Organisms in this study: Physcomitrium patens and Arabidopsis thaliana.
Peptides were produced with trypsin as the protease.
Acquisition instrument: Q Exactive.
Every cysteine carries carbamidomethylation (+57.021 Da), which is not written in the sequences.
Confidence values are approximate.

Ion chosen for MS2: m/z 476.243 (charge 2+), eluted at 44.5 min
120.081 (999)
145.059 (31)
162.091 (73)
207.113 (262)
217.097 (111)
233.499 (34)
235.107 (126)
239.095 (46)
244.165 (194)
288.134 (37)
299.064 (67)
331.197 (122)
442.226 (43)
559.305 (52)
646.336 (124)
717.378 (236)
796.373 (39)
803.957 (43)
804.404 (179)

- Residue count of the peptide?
  It has 9 residues.

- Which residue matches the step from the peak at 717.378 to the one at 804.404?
  Observed difference: 87.026. Matching residue: serine (S). Residue mass: 87.032.

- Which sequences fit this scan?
  #1 FSASVESPK: 99%

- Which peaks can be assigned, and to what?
  120.081 -> immonium F; 207.113 -> a2; 217.097 -> b2-H2O; 235.107 -> b2; 244.165 -> y2; 288.134 -> b3-H2O; 331.197 -> y3; 442.226 -> y4-H2O; 559.305 -> y5; 646.336 -> y6; 717.378 -> y7; 804.404 -> y8

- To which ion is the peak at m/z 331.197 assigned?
  At m/z 331.197 the ion is y3, which denotes the last 3 residues (SPK), charge 1+.

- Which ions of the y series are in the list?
  y2, y3, y5, y6, y7 and y8.

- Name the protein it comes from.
  Uncharacterized protein (LOC112294774, A9SDP8, Physcomitrium patens), residues 6 to 14.

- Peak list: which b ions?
  b2.